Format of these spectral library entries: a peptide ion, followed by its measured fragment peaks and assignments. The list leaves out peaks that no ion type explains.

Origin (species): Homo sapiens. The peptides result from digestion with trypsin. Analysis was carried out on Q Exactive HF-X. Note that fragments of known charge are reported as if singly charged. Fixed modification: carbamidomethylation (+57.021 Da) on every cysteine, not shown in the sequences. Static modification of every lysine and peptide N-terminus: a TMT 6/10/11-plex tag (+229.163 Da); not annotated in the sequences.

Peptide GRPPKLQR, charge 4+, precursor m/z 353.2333
101.071 -- 1 imm(Q)
112.087 -- 8 imm(R-17)
158.093 -- 5 y(1)-17
175.119 -- 25 y(1)
222.150 -- 14 b(2)(2+)
230.170 -- 35 tag ion
286.151 -- 2 y(2)-17
287.192 -- 5 b(1)
303.178 -- 5 y(2)
416.262 -- 10 y(3)
426.266 -- 28 b(2)-17
489.318 -- 1 b(5)-17(2+)
523.319 -- 5 b(3)-17
637.397 -- 2 b(4)
773.519 -- 11 y(4)
870.573 -- 30 y(5)
950.608 -- 3 y(6)-17
966.660 -- 9 a(5)
967.626 -- 30 y(6)
994.655 -- 5 b(5)
1079.745 -- 11 a(6)
1107.741 -- 3 b(6)
1409.911 -- 100 parent
Estimated confidence: 0.99